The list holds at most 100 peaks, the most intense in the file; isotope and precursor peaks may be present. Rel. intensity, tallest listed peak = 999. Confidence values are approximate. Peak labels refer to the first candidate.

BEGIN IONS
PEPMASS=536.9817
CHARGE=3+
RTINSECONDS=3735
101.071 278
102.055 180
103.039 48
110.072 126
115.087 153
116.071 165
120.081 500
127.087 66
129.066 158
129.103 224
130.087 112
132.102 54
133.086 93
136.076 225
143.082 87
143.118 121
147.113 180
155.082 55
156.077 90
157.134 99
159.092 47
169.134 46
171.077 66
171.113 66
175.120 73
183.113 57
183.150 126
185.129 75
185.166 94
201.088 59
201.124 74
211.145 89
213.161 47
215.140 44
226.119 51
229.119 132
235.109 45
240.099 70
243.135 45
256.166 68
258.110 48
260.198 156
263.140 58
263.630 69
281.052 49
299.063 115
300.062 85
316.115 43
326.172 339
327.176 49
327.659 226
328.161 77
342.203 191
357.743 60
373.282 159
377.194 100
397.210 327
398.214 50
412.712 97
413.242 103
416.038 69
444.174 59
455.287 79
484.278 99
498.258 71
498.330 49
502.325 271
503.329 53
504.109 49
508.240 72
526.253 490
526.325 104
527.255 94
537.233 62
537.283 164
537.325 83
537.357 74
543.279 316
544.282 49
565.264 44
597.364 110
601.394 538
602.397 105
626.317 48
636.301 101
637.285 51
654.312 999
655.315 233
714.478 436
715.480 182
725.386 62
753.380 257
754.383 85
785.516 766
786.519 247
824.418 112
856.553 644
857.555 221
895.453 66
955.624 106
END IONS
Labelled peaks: 147.113: y1 +K; 260.198: y2 +I; 373.282: y3 +L; 502.325: y4 +E; 601.394: y5 +V; 714.478: y6 +L; 357.743: y6++; 785.516: y7 +A; 856.553: y8 +A; 955.624: y9 +V; 211.145: b2 +PL; 326.172: b3 +D; 397.210: b4 +A; 526.253: b5 +E; 654.312: b6 +Q; 753.380: b7 +V; 824.418: b8 +A; 895.453: b9 +A; 129.103: y1-H2O; 130.087: y1-NH3; 508.240: b5-H2O; 636.301: b6-H2O; 637.285: b6-NH3; 183.150: a2; 498.258: a5; 626.317: a6; 725.386: a7; 115.087: int AA-CO; 143.082: int AA; 143.118: int VA-CO; 157.134: int AL-CO; 171.113: int VA; 185.129: int AL; 185.166: int LV-CO; 201.088: int AE; 201.124: int LD-CO; 213.161: int LV; 215.140: int EL-CO; 229.119: int LD; 240.099: int EQ-H2O; 243.135: int EL; 256.166: int AAL; 258.110: int EQ; 316.115: int DAE; 342.203: int LVE; 413.242: int ALVE; 444.174: int DAEQ; 455.287: int LVEL; 101.071: imm Q; 102.055: imm E; 327.176: b3 13C; 398.214: b4 13C; 503.329: y4 13C; 527.255: b5 13C; 602.397: y5 13C; 655.315: b6 13C; 715.480: y6 13C; 754.383: b7 13C; 786.519: y7 13C; 857.555: y8 13C
Proposed peptides:
1. PLDAEQVAALVELIK | 0.99
Mods: none
Theoretical neutral mass: 1607.9134 Da
Mass error: +6.1 ppm
Explained intensity: 72%
Backbone bonds with an ion: 13 of 14
Measured neutral mass: 1607.923 Da

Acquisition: The digest was prepared with trypsin. Note that the data were acquired on Orbitrap Exploris 480 with HCD fragmentation.